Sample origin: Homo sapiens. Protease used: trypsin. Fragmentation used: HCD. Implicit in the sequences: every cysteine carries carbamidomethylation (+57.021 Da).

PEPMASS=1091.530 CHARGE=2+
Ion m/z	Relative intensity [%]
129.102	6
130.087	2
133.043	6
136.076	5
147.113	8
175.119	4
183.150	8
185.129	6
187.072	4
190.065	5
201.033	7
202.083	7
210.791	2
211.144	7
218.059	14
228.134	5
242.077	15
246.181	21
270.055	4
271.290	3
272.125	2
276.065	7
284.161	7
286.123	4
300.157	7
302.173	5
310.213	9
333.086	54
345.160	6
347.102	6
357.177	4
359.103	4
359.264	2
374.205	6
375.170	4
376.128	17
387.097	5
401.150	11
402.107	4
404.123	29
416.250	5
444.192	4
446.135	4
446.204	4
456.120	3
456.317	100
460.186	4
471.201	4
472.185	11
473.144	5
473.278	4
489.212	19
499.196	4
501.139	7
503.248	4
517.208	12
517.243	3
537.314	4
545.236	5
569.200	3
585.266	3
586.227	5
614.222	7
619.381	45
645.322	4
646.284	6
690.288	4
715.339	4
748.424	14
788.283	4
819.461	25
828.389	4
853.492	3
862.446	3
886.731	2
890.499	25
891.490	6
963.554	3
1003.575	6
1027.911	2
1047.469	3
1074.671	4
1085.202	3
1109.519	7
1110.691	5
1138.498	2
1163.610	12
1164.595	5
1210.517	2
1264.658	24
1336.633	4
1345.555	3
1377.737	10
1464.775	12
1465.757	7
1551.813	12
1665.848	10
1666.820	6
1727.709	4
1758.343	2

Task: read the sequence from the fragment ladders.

For the precursor at m/z 1091.530 in charge state 2+, the neutral mass is 2181.045 Da.

y series (read from the C-terminus; start 19.018, water plus a proton):
y1 147.113: +128.095 = K
y2 246.181: +99.068 = V
y3 359.264: +113.083 = L/I
y4 456.317: +97.053 = P
y5 619.381: +163.064 = Y
y6 748.424: +129.043 = E
y7 819.461: +71.037 = A
y8 890.499: +71.038 = A
y9 1003.575: +113.076 = L/I
y10 1163.610: +160.035 = C(+57.02)
y11 1264.658: +101.048 = T
y12 1377.737: +113.079 = L/I
y13 1464.775: +87.038 = S
y14 1551.813: +87.038 = S
y15 1665.848: +114.035 = N
Going from the last y ion to the whole peptide (MH+): 516.20 = an open gap

b series, N-terminal end first, starting from the mass of a proton (1.007):
b2 218.059: +217.052 = a gap that could be C(+57.02) + G
b3 333.086: +115.027 = D
b4 404.123: +71.037 = A
b5 517.208: +113.085 = L/I

What the steps support is [gap 217.052]DALNSSLTCLAAEYPLVK; they leave the rest open. Any L could be I.

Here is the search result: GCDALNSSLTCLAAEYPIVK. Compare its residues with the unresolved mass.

GC(cam) accounts for the 217.052 gap (calc. 217.052).
The whole peptide comes to 2181.045 Da, against 2181.045 measured.

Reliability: 99%
Marked peaks:
y1-H2O	129.102
y1-NH3	130.087
imm C(cam)	133.043
imm Y	136.076
y1	147.113
internal-PI-CO	183.150
internal-AL	185.129
internal-DA	187.072
a2	190.065
internal-NS	202.083
internal-PI	211.144
b2	218.059
internal-LN	228.134
y2	246.181
internal-AAE	272.125
internal-CD	276.065
internal-SLT-H2O	284.161
internal-DAL	300.157
internal-SLT	302.173
internal-PIV	310.213
b3	333.086
internal-CLA	345.160
internal-CDA	347.102
y3	359.264
internal-YPI	374.205
internal-LTC	375.170
a4	376.128
b4	404.123
internal-TCLA	446.204
y4	456.317
internal-CDAL	460.186
internal-YPIV	473.278
a5	489.212
b5-H2O	499.196
internal-EYPI	503.248
b5	517.208
b6-NH3	614.222
y5	619.381
y6	748.424
b8-NH3	788.283
y7	819.461
y8	890.499
y9	1003.575
y10	1163.610
y11	1264.658
y12	1377.737
y13	1464.775
y14	1551.813
y15	1665.848